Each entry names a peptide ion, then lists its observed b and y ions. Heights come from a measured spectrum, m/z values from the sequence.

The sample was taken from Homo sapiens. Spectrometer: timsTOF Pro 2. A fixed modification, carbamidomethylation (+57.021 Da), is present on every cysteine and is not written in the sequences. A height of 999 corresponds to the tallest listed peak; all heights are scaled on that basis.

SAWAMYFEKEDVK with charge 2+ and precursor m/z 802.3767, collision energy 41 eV
246.181  735 y2; 345.156  999 b3;
416.193  242 b4; 547.233  235 b5;
618.346  272 y5; 710.297  261 b6;
894.457  345 y7; 1057.520  533 y8;
1188.561  261 y9; 1259.598  158 y10;
1358.572  672 b11

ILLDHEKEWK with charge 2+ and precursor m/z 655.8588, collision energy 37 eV
227.175  538 b2; 333.192  695 y2;
340.259  724 b3; 455.286  514 b4;
590.330  467 y4; 592.345  584 b5;
719.372  479 y5; 721.388  473 b6;
849.483  619 b7; 856.431  543 y6;
971.458  497 y7; 978.525  999 b8;
1084.542  976 y8; 1164.605  619 b9;
1197.626  240 y9

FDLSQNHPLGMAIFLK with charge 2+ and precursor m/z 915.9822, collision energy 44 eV
407.265  999 y3; 463.219  875 b4;
520.349  853 y4; 591.277  626 b5;
591.386  680 y5; 722.427  394 y6;
779.448  437 y7; 842.379  443 b7;
892.532  346 y8; 989.585  270 y9;
1109.537  113 b10; 1126.644  194 y10;
1424.699  670 b13; 1571.767  297 b14;
1684.852  481 b15

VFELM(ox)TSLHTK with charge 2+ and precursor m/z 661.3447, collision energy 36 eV
247.144  586 b2; 248.160  327 y2;
376.187  545 b3; 385.219  754 y3;
498.303  999 y4; 585.336  400 y5;
636.306  477 b5; 686.383  490 y6;
833.419  713 y7; 946.503  545 y8;
1075.545  263 y9; 1222.614  300 y10

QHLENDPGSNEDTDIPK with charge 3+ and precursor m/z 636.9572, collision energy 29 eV
417.691  496 b7++; 508.251  397 b4;
573.324  690 y5; 586.775  736 y11++;
611.260  500 b11++; 622.294  244 b5;
644.289  420 y12++; 688.351  999 y6;
719.297  450 b13++; 737.321  923 b6;
817.394  416 y7; 833.353  625 b15++;
834.374  301 b7; 891.396  389 b8;
931.437  545 y8; 978.428  229 b9;
1018.469  366 y9

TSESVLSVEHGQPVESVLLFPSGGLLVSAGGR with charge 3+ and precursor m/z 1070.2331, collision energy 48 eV
447.231  780 y5; 535.801  724 y12++;
609.336  662 y13++; 722.420  685 y15++;
803.415  668 b8; 829.489  247 y9;
833.900  999 b16++; 883.434  561 b17++;
886.510  376 y10; 929.525  387 y19++;
939.976  494 b18++; 973.543  326 y11;
996.518  466 b19++; 1069.516  612 b10;
1070.052  758 b20++; 1070.592  73 y22++;
1070.595  500 y12; 1217.664  320 y13;
1330.748  550 y14; 1353.235  724 y27++;
1443.832  382 y15

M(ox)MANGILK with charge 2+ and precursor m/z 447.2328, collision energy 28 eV
260.197  973 y2; 279.083  999 b2;
350.120  795 b3; 430.302  394 y4;
521.185  736 b5; 544.345  565 y5;
615.382  986 y6; 634.269  256 b6;
746.423  559 y7

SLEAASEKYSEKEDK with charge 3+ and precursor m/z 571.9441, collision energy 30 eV
391.182  433 y3; 519.277  527 y4;
657.315  789 y11++; 692.833  632 y12++;
757.354  999 y13++; 898.415  395 y7;
1026.510  280 y8; 1313.622  230 y11